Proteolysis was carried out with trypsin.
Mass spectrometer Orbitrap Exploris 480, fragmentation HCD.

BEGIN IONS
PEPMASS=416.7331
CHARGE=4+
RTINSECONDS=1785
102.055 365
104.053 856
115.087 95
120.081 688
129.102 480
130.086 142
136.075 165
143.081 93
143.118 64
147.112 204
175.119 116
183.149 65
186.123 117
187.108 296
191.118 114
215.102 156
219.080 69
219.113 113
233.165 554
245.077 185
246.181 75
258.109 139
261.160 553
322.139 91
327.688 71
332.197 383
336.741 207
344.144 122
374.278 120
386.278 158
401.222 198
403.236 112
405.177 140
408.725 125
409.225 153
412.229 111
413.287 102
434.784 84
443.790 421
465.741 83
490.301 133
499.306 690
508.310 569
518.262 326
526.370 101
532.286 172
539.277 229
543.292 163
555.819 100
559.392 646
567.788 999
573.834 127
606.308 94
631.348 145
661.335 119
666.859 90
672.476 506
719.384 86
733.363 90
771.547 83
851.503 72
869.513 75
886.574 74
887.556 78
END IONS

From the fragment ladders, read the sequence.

The precursor is at m/z 416.7331, its charge is 4+, and its neutral mass is 1662.903 Da.

y series from the C-terminal end, starting value H2O + H+ (19.018):
y1 147.112: +128.094 = K
y2 246.181: +99.069 = V
y3 374.278: +128.097 = K
y5 559.392: +185.114 = possibly G + K (order not shown)
y6 672.476: +113.084 = L/I
y7 771.547: +99.071 = V
y8 886.574: +115.027 = D
Between the last y ion and the whole peptide (MH+): 777.34 = an unresolved gap

We read the b series from the N-terminus, starting from a proton (1.007):
b2 261.160: +260.153 = possibly F + L/I (order not shown)
b3 332.197: +71.037 = A
b4 403.236: +71.039 = A
b5 518.262: +115.026 = D

From b 518.262, y 886.574 and the neutral mass: 260.08 = possibly E + M (order not shown)

Combined: [260.153 Da]AAD[260.08 Da]DVL[185.114 Da]KVK. These steps give only the mass of each gap. Each L may be isoleucine.

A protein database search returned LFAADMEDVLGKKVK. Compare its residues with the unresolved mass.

260.153 = LF (calculated 260.152)
260.08 = ME (calculated 260.083)
185.114 = GK (calculated 185.116)
Peptide mass: 1662.901 Da (calculated).

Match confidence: secure
Identified fragments:
m/z 104.053: imm M
m/z 499.306: y9-H2O++
m/z 120.081: imm F
m/z 559.392: y5+
m/z 508.310: y9++
m/z 233.165: a2+
m/z 261.160: b2+
m/z 672.476: y6+
m/z 129.102: y1-H2O+
m/z 443.790: y8++
m/z 332.197: b3+
m/z 102.055: imm E
m/z 518.262: b5+
m/z 187.108: int(DV-CO)
m/z 336.741: y6++
m/z 147.112: y1+
m/z 245.077: int(ED)
m/z 386.278: y7++
m/z 215.102: int(DV)
m/z 631.348: y11++
m/z 130.086: y1-NH3+
m/z 405.177: int(FAAD)
m/z 258.109: int(AAD)
m/z 573.834: y10++
m/z 344.144: int(EDV)
m/z 374.278: y3+
m/z 186.123: int(GK)
m/z 191.118: int(FA-CO)
m/z 219.113: int(FA)
m/z 403.236: b4+
m/z 412.229: p-H2O++++
m/z 413.287: int(GKKV)
m/z 115.087: int(AA-CO)
m/z 143.081: int(AA)
m/z 666.859: y12++
m/z 434.784: y8-H2O++
m/z 771.547: y7+
m/z 246.181: y2+
m/z 886.574: y8+